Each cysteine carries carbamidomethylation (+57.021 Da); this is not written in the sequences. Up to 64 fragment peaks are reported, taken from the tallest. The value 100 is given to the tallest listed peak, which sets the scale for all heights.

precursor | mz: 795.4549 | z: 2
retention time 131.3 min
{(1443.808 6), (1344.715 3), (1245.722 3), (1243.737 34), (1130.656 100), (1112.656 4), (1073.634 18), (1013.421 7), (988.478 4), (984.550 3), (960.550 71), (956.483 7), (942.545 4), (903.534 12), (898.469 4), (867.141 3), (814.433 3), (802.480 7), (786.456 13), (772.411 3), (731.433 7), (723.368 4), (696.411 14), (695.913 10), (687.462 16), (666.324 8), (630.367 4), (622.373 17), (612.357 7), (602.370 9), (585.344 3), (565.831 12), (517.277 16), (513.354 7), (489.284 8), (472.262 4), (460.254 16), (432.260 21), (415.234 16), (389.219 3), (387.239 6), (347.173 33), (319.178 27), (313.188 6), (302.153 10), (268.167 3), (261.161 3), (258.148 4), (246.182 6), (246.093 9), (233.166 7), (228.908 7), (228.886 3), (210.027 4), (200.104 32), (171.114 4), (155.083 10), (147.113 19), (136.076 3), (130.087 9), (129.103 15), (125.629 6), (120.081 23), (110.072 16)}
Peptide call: GAAFLGLGTDSVRVVK - confident
Molecular formula: C71H120N20O21; Calculated monoisotopic mass: 1588.8937 Da; Precursor error: +1.0 ppm; From protein: Cysteine sulfinic acid decarboxylase (Csad, Q9DBE0); Location: 197-212; Precursor neutral mass: 1588.895 Da
Fragment annotation:
ion	m/z
y1	147.113
y2	246.182
y6	687.462
y7	802.480
y8	903.534
y9	960.550
y10	1073.634
y11	1130.656
y11(2+)	565.831
y12	1243.737
y12(2+)	622.373
y13(2+)	695.913
y14(2+)	731.433
b3	200.104
b4	347.173
b5	460.254
b6	517.277
b7	630.367
b14	1344.715
b15	1443.808
y1-H2O	129.103
y1-NH3	130.087
y9-H2O	942.545
y9-NH3(2+)	472.262
y11-H2O	1112.656
b7-H2O	612.357
a4	319.178
a5	432.260
a6	489.284
a7	602.370
precursor-H2O(2+)	786.456
int(LG)	171.114
int(FL-CO)	233.166
int(FL)	261.161
int(AFLG)	389.219
immonium F	120.081
y13(2+) iso1	696.411

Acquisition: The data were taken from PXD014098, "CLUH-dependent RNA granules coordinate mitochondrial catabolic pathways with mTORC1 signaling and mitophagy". The sample was obtained from Mus musculus. The study asks how the mRNA-binding protein CLUH organises mitochondrial metabolism in liver cells in response to nutrients. Label-free proteomics compared primary hepatocytes from liver-specific Cluh knockout mice and wild-type littermates, under basal glucose-rich medium and after 2 h of HBSS starvation. Recorded for this sample: material: primary hepatocytes; genotype: liver-specific Cluh knockout. For digestion, trypsin was used. Acquisition: HCD on Q Exactive.